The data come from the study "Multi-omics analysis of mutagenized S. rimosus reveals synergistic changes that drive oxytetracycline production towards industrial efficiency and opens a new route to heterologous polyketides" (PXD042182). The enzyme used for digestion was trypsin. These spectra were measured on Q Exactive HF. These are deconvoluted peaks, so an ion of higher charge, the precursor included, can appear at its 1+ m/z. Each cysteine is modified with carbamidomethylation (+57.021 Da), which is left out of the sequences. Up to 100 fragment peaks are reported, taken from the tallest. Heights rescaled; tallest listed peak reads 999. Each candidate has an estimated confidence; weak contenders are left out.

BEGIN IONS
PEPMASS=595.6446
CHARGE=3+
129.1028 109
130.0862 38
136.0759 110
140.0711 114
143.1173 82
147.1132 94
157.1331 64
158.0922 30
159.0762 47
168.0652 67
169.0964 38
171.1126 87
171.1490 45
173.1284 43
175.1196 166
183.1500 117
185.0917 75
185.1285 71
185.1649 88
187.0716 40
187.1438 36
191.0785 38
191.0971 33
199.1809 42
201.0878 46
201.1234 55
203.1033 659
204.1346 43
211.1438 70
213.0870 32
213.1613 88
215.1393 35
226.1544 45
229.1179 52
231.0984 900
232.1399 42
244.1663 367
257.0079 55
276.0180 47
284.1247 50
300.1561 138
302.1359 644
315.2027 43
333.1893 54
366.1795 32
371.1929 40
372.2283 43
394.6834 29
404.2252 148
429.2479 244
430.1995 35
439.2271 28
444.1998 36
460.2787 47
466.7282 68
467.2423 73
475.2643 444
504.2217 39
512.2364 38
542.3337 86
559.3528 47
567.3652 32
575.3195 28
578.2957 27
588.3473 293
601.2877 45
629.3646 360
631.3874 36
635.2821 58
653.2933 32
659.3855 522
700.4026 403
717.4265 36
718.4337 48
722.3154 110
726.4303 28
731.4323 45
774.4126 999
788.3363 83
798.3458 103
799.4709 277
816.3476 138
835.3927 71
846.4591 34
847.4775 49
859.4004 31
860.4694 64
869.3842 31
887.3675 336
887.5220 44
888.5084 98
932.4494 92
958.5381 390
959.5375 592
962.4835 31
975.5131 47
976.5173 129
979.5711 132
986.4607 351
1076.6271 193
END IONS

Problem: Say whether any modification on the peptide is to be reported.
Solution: Nope.

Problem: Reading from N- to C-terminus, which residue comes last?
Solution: It is lysine (K).

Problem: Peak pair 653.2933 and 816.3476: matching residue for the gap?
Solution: For a gap of 163.0543, the match is tyrosine (Y), with residue mass 163.0633.

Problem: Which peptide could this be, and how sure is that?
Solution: VEHEGTYAVVASLGGAPK, probability 0.99

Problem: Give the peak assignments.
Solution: 700.4026 [y8+]; 244.1663 [y2+]; 629.3646 [y7+]; 986.4607 [b9+]; 799.4709 [y9+]; 429.2479 [y5+]; 816.3476 [b7+]; 136.0759 [imm. Y]; 129.1028 [y1-H2O+]; 798.3458 [b7-H2O+]; 147.1132 [y1+]; 542.3337 [y6+]; 635.2821 [b6-H2O+]; 201.1234 [a2+]; 229.1179 [b2+]; 226.1544 [y2-H2O+]; 372.2283 [y4+]; 315.2027 [y3+]; 130.0862 [y1-NH3+]; 444.1998 [b8++]; 366.1795 [b3+]; 653.2933 [b6+]; 869.3842 [b8-H2O+]

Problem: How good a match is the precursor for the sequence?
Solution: Since the calculated m/z is 595.6441, the error works out to +0.8 ppm.

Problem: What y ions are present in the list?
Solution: y1, y2, y3, y4, y5, y6, y7, y8 and y9.

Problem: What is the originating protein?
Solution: Nitroreductase (SRIMR7_00860, A0ABY3YWQ8), residues 59 to 76.